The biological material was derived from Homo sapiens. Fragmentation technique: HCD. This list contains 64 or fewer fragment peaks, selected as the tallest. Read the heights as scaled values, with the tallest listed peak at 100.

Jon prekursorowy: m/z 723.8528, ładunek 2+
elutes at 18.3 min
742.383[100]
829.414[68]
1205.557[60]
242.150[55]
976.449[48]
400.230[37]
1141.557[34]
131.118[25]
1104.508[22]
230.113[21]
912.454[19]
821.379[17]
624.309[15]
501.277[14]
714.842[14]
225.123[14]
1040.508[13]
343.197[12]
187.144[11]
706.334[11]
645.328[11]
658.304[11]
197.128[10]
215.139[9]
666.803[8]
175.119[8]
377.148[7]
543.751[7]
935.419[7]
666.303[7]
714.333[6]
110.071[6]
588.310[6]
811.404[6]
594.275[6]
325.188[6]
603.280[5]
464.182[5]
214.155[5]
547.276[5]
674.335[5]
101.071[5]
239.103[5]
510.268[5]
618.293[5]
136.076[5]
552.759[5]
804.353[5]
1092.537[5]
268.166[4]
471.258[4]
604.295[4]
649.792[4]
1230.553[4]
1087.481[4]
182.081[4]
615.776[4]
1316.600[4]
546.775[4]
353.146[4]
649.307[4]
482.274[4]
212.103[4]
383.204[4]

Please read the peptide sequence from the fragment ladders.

At charge 2+, a precursor m/z of 723.8528 gives a neutral mass of 1445.691 Da.

In the y series, reading runs from the C-terminus and begins at water plus a proton (19.018):
y1 175.119: +156.101 = R
y3 400.230: +225.111 = maybe P + Q; order not shown
y4 501.277: +101.047 = T
y5 588.310: +87.033 = S
y6 645.328: +57.018 = G
y7 742.383: +97.055 = P
y8 829.414: +87.031 = S
y9 976.449: +147.035 = M(+15.99)
y10 1104.508: +128.059 = Q
y11 1205.557: +101.049 = T
Remaining mass between the last y ion and MH+: 241.14 = maybe L/I + Q; order not shown

The b ions, taken from the N-terminus, build up from a proton (1.007):
b2 242.150: +241.143 = maybe L/I + Q; order not shown
b3 343.197: +101.047 = T
b4 471.258: +128.061 = Q
b5 618.293: +147.035 = M(+15.99)

Together the steps give [241.143 Da]TQM[Oxidation]SPGST[225.111 Da]R, with each open stretch written as its mass.

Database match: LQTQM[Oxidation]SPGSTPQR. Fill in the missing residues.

Gap 241.143 -> LQ (241.143)
Gap 225.111 -> PQ (225.111)
Total: 1445.693 Da calculated, 1445.691 Da from the precursor.

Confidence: almost certain
Peaks accounted for: y1 = 175.119, y3 = 400.230, y4 = 501.277, y5 = 588.310, y6 = 645.328, y7 = 742.383, y8 = 829.414, y9 = 976.449, y10 = 1104.508, y10++ = 552.759, y11 = 1205.557, y11++ = 603.280, b2 = 242.150, b3 = 343.197, b4 = 471.258, b5 = 618.293, y3-NH3 = 383.204, y8-H2O = 811.404, y9-CH4SO = 912.454, y10-CH4SO = 1040.508, y10-NH3 = 1087.481, y10-H2O++ = 543.751, y11-CH4SO = 1141.557, y11-H2O++ = 594.275, y12-H2O++ = 658.304, b2-NH3 = 225.123, b3-H2O = 325.188, a2 = 214.155, parent-H2O++ = 714.842, int. QT-H2O = 212.103, int. QT = 230.113, int. TQM[Oxidation] = 377.148, int. TQM[Oxidation]S = 464.182, immonium Q = 101.071